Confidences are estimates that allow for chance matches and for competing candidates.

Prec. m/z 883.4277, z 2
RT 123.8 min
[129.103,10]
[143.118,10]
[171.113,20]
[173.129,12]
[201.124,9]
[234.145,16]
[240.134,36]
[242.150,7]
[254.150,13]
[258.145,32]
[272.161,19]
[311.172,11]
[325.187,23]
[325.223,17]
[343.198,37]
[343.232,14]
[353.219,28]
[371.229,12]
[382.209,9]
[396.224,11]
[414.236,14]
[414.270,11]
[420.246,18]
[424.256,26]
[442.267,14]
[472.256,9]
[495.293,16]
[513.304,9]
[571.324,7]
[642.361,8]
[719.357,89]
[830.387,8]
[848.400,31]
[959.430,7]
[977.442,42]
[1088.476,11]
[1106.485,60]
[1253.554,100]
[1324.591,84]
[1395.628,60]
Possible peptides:
- VASIAAFEEEPSDSVSK [very strong, 99%]
Chemical formula: C76H120N18O30
Precursor mass error: -0.5 ppm
Bond coverage: 11 of 16
Neutral mass: 1764.841 Da
Peak annotations:
[129.103,10] "y1-H2O"
[143.118,10] "a2"
[171.113,20] "b2"
[173.129,12] "int. SI-CO"
[201.124,9] "int. SI"
[234.145,16] "y2"
[240.134,36] "b3-H2O"
[242.150,7] "unknown"
[254.150,13] "int. ASI-H2O"
[258.145,32] "b3"
[272.161,19] "int. ASI"
[311.172,11] "unknown"
[325.187,23] "unknown"
[325.223,17] "unknown"
[343.198,37] "int. ASIA"
[343.232,14] "a4"
[353.219,28] "b4-H2O"
[371.229,12] "b4"
[382.209,9] "unknown"
[396.224,11] "unknown"
[414.236,14] "unknown"
[414.270,11] "a5"
[420.246,18] "y4"
[424.256,26] "b5-H2O"
[442.267,14] "b5"
[472.256,9] "unknown"
[495.293,16] "b6-H2O"
[513.304,9] "b6"
[571.324,7] "unknown"
[642.361,8] "b7-H2O"
[719.357,89] "y7"
[830.387,8] "y8-H2O"
[848.400,31] "y8"
[959.430,7] "y9-H2O"
[977.442,42] "y9"
[1088.476,11] "y10-H2O"
[1106.485,60] "y10"
[1253.554,100] "y11"
[1324.591,84] "y12"
[1395.628,60] "y13"

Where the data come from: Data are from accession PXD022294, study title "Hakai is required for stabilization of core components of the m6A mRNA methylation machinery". Taxonomy: Drosophila melanogaster. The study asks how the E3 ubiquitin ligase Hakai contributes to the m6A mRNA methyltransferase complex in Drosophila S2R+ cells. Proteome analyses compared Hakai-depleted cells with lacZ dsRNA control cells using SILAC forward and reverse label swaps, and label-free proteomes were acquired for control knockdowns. Sample conditions: strain: S2R+; material: cells; genotype: control knockdown (lacZ dsRNA). Digestion of the proteins employed trypsin. Acquired on Q Exactive Plus with HCD.